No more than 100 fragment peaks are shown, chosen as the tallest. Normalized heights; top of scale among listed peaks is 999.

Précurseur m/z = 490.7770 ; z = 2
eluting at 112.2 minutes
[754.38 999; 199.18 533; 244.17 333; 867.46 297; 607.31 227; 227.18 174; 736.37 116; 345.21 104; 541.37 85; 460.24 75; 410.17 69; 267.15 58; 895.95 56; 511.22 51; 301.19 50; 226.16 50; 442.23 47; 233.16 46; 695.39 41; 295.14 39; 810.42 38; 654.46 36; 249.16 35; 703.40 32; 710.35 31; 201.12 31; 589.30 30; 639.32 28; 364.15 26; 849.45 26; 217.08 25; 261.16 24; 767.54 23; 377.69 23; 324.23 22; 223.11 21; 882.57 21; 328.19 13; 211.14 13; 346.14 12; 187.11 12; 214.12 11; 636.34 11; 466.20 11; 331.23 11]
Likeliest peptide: ILFFN[+0.9840]TPK (confidence 99%)
Modifications: deamidation on N5; Error: +1.6 ppm; Bonds covered: 6 of 7; From protein: 26S proteasome non-ATPase regulatory subunit 8 (PSMD8, P48556); Protein positions: 290-297; Organism: Homo sapiens; Precursor neutral mass: 979.539 Da
Identified fragments:
ion	m/z
a2	199.18
int. N[+0.9840]T	217.08
y2-H2O	226.16
b2	227.18
int. LF-CO	233.16
y2	244.17
int. LF	261.16
int. FF-CO	267.15
int. FF	295.14
y3-NH3	328.19
y3	345.21
int. FN[+0.9840]T-H2O	346.14
int. FN[+0.9840]T	364.15
y6²⁺	377.69
int. FFN[+0.9840]	410.17
y4-H2O	442.23
y4	460.24
int. FFN[+0.9840]T	511.22
y5-H2O	589.30
y5	607.31
b5	636.34
y6-H2O	736.37
y6	754.38
y7-H2O	849.45
y7	867.46

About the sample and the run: The analysed material came from Homo sapiens. Sample details: run type: fraction series; material: cell lysate tryptic digest; method: 2D SCX-RP UHPLC-MS/MS, long gradients; fraction: SCX 20 mM salt step. Digestion of the proteins employed trypsin. The fragmentation method was HCD.